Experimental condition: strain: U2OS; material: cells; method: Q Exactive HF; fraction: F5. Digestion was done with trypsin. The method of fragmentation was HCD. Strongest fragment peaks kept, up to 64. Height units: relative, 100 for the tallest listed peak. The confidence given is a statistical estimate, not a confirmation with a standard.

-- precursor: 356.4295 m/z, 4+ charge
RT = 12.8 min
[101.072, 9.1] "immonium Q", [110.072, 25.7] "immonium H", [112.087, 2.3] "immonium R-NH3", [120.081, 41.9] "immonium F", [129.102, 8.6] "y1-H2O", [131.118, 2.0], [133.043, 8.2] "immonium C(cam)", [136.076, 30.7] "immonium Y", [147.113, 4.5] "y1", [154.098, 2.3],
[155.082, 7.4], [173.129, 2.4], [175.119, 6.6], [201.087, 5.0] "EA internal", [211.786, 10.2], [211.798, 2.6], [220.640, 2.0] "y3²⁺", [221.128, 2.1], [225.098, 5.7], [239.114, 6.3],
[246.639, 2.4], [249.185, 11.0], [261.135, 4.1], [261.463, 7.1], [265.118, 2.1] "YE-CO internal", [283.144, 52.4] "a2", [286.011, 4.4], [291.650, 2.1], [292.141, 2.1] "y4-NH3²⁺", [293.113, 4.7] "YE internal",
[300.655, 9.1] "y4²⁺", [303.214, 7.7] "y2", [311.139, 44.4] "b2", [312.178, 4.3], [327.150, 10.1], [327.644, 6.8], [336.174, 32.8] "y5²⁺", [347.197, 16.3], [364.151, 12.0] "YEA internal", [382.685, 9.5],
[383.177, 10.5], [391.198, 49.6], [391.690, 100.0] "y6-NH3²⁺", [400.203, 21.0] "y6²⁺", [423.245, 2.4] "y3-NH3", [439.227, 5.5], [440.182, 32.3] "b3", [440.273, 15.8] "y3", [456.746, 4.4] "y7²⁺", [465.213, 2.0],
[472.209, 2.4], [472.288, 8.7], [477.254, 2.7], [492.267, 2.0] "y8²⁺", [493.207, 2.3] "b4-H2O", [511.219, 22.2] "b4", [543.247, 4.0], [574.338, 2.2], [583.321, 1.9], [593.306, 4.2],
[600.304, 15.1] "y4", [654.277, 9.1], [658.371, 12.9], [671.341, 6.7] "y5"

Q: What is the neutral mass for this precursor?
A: 1421.689 Da, i.e. (m/z − 1.00728) × 4.

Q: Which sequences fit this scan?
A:
1. FYEALQAC[+57.0215]HRK, probability 99%

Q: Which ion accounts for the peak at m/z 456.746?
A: m/z 456.746 = y7²⁺; the last 7 residues (LQACHRK), charge 2+.

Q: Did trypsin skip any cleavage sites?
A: 1 (after R10).